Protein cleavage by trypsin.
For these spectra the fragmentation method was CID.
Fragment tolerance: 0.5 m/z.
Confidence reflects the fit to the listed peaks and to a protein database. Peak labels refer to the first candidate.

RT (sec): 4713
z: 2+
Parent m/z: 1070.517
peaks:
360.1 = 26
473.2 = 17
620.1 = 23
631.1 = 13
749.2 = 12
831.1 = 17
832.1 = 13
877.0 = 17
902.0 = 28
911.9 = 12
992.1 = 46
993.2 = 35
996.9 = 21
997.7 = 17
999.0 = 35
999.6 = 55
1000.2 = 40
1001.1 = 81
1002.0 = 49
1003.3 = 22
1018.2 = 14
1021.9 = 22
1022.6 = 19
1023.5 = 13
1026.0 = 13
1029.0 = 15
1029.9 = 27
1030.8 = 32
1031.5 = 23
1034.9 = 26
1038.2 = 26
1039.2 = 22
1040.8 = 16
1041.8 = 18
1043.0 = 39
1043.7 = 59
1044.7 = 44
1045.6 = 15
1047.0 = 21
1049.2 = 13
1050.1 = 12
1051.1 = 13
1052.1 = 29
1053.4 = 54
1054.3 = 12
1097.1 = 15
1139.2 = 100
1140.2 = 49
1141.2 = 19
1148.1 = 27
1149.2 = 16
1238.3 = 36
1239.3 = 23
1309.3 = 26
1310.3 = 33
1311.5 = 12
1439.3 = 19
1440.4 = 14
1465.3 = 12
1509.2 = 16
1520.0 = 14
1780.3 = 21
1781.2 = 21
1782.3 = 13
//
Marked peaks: y3 +NVK = 360.1; y4 +I = 473.2; y5 +F = 620.1; y6 +E = 749.2; y7 +Q = 877.0; y8 +D = 992.1; y9 +F = 1139.2; y10 +V = 1238.3; y11 +A = 1309.3; y17^2 = 999.6; y18^2 +A = 1034.9; b6 = 631.1; b8 +AE = 831.1; b9 +A = 902.0; b10 +V = 1001.1; b11 +F = 1148.1; b16 = 1780.3; y8 M+1 = 993.2; b10 M+1 = 1002.0; y9 M+1 = 1140.2; b11 M+1 = 1149.2; y10 M+1 = 1239.3; b16 M+1 = 1781.2
Assignment: AAPDFEAEAVFDQEFINVK
Estimated confidence: very high
Calculated monoisotopic mass: 2139.0161 Da | Matched intensity: 46% | Bond coverage: 12 of 18 | Measured neutral mass: 2139.019 Da | Specificity: one end was not made by the enzyme | Residues the ladder does not order: P3-E6, A7-E8, N17-K19